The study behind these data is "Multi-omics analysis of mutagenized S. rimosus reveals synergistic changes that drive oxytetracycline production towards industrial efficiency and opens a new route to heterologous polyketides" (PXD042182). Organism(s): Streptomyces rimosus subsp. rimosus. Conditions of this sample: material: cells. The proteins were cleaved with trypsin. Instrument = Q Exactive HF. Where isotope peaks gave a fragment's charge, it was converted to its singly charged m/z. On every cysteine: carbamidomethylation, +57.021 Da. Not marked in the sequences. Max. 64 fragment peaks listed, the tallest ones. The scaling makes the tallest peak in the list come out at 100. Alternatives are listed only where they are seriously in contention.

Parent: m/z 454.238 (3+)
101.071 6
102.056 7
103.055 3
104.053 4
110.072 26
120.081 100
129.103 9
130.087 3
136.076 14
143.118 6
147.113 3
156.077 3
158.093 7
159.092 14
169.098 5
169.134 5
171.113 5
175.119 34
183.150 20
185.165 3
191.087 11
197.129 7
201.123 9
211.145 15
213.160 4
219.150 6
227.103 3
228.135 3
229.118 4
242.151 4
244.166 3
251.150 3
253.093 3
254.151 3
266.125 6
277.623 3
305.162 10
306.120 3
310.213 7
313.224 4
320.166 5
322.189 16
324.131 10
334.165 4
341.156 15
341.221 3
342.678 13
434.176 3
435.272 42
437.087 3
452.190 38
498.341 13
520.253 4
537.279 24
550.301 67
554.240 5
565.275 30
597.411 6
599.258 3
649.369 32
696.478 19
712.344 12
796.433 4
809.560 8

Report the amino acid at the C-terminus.
Arginine, R.

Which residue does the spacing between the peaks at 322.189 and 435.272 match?
The gap comes to 113.083. The residue that fits is leucine or isoleucine (L/I), residue mass 113.084.

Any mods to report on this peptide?
None to report.

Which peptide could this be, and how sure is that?
ADHQIFVDLFR
P(correct): 99%
Close rivals: -

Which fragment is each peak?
{"101.071": "immonium Q", "110.072": "immonium H", "120.081": "immonium F", "158.093": "y1-NH3", "175.119": "y1", "201.123": "internal DL-CO", "229.118": "internal DL", "242.151": "internal QI", "253.093": "internal DH", "266.125": "internal HQ", "305.162": "y2-NH3", "306.120": "b3-H2O", "322.189": "y2", "324.131": "b3", "434.176": "b4-H2O", "435.272": "y3", "452.190": "b4", "537.279": "a5", "550.301": "y4", "565.275": "b5", "649.369": "y5", "712.344": "b6", "796.433": "y6"}

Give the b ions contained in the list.
b3, b4, b5 and b6.

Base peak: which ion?
The ion immonium F accounts for m/z 120.081: the immonium ion of phenylalanine.

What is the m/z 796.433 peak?
m/z 796.433 is assigned as y6, that is, the last 6 residues (FVDLFR), charge 1+.